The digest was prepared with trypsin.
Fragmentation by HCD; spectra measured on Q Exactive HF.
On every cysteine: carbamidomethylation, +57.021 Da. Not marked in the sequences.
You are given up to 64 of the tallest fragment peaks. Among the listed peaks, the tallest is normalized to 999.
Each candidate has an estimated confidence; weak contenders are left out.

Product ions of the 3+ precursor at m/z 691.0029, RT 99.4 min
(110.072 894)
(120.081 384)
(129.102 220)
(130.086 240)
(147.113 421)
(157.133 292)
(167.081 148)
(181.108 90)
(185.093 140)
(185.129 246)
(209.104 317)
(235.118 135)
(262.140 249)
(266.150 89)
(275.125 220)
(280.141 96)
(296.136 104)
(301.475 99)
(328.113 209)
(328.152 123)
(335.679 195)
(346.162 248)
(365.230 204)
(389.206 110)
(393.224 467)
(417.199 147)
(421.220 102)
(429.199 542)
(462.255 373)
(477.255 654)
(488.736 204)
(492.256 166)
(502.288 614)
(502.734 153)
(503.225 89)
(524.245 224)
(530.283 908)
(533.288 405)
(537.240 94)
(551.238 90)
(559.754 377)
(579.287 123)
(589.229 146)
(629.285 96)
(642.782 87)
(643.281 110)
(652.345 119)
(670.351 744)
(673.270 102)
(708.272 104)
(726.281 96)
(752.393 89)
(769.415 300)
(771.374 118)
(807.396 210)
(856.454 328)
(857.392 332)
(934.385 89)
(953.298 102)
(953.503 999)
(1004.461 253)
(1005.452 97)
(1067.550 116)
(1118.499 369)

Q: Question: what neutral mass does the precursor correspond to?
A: That works out to 2069.987 Da: (m/z − 1.00728) × 3.

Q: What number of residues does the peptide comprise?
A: 19 amino acid residues.

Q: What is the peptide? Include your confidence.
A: LAAHHPDDFNPSVHASLDK (high)

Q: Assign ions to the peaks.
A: 110.072 = Imm-H, 120.081 = Imm-F, 129.102 = y1-H2O, 130.086 = y1-NH3, 147.113 = y1, 157.133 = a2, 167.081 = int(PS-H2O), 181.108 = int(AH-CO), 185.093 = int(PS), 185.129 = b2, 209.104 = int(AH), 235.118 = int(HP), 262.140 = y2, 275.125 = int(HH), 280.141 = int(AAH), 296.136 = int(HAS), 328.113 = int(PDD), 335.679 = y6(2+), 346.162 = int(AHH), 365.230 = a4, 393.224 = b4, 417.199 = int(AAHH), 421.220 = int(PSVH), 429.199 = b8(2+), 462.255 = y4, 477.255 = y9(2+), 492.256 = int(PSVHA), 502.288 = a5, 502.734 = b9(2+), 530.283 = b5, 533.288 = y5, 551.238 = b10-NH3(2+), 559.754 = b10(2+), 579.287 = int(PSVHAS), 589.229 = int(PDDFN), 643.281 = b12-NH3(2+), 652.345 = y6-H2O, 670.351 = y6, 752.393 = y7-NH3, 769.415 = y7, 771.374 = y14(2+), 856.454 = y8, 857.392 = b8, 953.503 = y9, 1004.461 = b9, 1067.550 = y10, 1118.499 = b10